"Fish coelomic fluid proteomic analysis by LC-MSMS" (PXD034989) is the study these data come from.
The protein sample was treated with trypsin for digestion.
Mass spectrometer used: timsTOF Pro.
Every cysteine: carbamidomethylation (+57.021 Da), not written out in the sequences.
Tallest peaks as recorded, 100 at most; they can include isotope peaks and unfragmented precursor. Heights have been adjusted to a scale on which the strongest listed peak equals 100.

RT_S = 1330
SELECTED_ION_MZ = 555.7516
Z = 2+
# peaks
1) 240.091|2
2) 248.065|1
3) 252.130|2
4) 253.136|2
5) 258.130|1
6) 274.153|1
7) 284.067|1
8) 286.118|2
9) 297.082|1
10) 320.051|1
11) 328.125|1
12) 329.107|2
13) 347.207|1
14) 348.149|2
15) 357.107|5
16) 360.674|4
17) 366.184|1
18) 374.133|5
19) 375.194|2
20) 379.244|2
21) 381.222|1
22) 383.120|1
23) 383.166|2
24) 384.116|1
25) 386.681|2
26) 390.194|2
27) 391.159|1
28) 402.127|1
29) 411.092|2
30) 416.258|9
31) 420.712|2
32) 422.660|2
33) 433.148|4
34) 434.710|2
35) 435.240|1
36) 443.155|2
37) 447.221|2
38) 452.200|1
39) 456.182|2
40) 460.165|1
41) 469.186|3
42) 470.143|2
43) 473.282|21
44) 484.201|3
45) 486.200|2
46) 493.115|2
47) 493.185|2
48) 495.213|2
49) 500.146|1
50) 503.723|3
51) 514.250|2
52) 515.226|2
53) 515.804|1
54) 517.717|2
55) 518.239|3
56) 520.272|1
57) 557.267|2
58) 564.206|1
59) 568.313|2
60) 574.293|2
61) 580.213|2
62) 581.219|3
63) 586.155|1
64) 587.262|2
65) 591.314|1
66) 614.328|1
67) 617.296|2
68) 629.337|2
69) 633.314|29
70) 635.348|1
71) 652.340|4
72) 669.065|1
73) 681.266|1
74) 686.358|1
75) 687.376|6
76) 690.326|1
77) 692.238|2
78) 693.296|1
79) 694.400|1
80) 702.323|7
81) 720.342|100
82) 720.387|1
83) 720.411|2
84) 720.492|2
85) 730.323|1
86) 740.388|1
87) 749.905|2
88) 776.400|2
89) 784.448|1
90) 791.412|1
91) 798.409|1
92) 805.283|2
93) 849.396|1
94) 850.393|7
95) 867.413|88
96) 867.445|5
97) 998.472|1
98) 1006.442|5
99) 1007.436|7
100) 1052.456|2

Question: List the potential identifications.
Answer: NEFSCGQIR
Confidence: near certain

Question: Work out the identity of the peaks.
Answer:
416.258: y3
473.282: y4
633.314: y5
720.342: y6
360.674: y6^2+
867.413: y7
391.159: b3
702.323: y6-H2O
849.396: y7-H2O
850.393: y7-NH3
374.133: b3-NH3
805.283: b7-H2O
433.148: int SCGQ

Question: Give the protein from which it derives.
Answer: Vitamin K-dependent protein C (A0A8C2A2P2, Cyprinus carpio), residues 170 to 178 (other genes whose proteins hold it: 5).

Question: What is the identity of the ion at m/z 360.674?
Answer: mz=360.674; ion=y6^2+; description=the last 6 residues (SCGQIR), charge 2+

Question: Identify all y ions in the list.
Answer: y3, y4, y5, y6 and y7.